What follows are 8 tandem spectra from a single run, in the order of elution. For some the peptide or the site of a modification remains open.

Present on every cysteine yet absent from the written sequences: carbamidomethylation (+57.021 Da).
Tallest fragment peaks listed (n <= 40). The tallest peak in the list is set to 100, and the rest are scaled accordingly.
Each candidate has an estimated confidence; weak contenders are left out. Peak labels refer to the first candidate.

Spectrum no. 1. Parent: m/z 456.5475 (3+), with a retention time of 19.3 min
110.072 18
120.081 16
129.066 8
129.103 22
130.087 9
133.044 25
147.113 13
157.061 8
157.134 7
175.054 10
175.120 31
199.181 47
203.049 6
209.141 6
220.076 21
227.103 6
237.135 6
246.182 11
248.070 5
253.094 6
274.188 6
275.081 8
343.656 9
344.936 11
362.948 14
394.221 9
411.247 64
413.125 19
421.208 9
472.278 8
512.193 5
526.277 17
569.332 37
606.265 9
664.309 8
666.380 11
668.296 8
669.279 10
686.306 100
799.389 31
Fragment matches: no assignments
Sequences that fit: no confident match

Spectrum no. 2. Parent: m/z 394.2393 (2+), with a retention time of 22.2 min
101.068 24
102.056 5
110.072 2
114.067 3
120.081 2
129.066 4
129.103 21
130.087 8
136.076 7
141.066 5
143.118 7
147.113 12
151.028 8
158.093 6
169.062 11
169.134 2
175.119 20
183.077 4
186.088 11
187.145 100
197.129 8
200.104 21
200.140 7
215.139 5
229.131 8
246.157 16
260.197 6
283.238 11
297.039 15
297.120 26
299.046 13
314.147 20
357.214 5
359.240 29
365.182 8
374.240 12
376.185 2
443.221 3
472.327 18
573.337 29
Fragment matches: a2+ = 187.15; y5+ = 573.34; y1-H2O+ = 129.10; int(AQN) = 314.15; y3+ = 374.24; y1+ = 147.11; b2-H2O+ = 197.13; y1-NH3+ = 130.09; y2+ = 260.20; b2+ = 215.14; y3-NH3+ = 357.21
Sequences that fit:
1. TIAQNLK: 75%
2. none of these: 25%

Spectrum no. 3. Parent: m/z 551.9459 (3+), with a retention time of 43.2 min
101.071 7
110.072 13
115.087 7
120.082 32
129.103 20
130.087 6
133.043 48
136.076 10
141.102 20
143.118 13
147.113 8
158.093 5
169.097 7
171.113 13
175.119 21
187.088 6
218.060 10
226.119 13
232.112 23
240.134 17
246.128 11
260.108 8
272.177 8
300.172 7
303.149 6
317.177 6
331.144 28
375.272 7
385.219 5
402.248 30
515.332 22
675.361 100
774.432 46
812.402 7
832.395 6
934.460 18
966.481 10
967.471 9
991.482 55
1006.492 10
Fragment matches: y1+ = 175.12; imm(H) = 110.07; imm(Y) = 136.08; y10+ = 966.48; a2+ = 272.18; b2+ = 300.17; imm(Q) = 101.07; y8+ = 812.40; y1-NH3+ = 158.09
Sequences that fit:
1. LWYPQPGHGGDIASR: 50%
2. none of these: 50%
Likely also present: LGCVCIGGIR [z=2] - b2+ = 171.11; b3+ = 331.14; y4+ = 402.25; y5+ = 515.33; y6+ = 675.36; y7+ = 774.43; y8+ = 934.46; y9+ = 991.48

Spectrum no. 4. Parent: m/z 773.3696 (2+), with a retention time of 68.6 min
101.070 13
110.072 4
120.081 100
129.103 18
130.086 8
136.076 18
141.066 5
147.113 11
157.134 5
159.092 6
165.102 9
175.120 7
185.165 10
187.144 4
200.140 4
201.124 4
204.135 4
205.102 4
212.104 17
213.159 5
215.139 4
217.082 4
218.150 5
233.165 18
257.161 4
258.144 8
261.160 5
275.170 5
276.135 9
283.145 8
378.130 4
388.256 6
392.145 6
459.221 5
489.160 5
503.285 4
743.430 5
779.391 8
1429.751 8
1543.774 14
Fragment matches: no assignments
Sequences that fit: none found

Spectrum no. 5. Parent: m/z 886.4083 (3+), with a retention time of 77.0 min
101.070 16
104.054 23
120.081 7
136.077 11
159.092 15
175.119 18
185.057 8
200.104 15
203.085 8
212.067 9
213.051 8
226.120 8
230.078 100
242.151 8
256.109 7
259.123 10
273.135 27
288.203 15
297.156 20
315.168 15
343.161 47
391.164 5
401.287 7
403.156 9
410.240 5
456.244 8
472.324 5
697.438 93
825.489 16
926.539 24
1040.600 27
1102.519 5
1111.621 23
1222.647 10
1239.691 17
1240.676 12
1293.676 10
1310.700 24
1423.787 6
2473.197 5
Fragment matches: no assignments
Sequences that fit: no peptide assigned

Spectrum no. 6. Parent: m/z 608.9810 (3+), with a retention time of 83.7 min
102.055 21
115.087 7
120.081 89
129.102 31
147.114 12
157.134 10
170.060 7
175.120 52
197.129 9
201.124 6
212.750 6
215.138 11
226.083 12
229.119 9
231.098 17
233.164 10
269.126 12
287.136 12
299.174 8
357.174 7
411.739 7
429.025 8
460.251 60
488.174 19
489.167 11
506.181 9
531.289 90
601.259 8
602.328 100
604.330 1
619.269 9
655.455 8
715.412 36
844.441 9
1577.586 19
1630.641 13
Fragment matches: no assignments
Sequences that fit: no peptide assigned
Some peaks fit a peptide that may have been co-isolated: ENFDLFITELAAGVER [z=3] - y1+ = 175.12; y4+ = 460.25; y5+ = 531.29; y6+ = 602.33; b5+ = 619.27; y7+ = 715.41

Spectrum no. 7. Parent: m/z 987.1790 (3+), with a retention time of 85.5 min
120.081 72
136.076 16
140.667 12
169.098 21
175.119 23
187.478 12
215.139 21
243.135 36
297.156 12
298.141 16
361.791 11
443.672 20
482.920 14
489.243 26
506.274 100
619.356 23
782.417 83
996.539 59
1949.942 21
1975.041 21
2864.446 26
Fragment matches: y4+ = 506.27; y6+ = 782.42; imm(F) = 120.08; y8+ = 996.54; b2+ = 243.14; y4-NH3+ = 489.24; y1+ = 175.12; y5+ = 619.36; a2+ = 215.14; int(PA) = 169.10; imm(Y) = 136.08; int(PAE) = 298.14
Sequences that fit:
1. IEFSNPAEQTIVFTGDTLTIYLPAYR: 60%
2. none of these: 40%

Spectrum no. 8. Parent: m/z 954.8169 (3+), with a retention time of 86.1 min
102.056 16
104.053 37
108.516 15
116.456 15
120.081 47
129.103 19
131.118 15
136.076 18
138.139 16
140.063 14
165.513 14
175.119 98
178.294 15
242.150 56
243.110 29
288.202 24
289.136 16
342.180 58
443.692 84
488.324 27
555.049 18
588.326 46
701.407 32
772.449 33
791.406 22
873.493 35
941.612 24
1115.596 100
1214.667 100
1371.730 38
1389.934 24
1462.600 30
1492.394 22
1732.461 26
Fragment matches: no assignments
Sequences that fit: not identified

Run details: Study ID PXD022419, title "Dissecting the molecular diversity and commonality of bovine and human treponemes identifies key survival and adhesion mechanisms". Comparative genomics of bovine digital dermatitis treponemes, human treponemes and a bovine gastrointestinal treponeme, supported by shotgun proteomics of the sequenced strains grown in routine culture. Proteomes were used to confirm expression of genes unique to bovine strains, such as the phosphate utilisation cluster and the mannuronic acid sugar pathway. The sample: material: cell pellet. Protein cleavage by trypsin. MS/MS acquired on Q Exactive.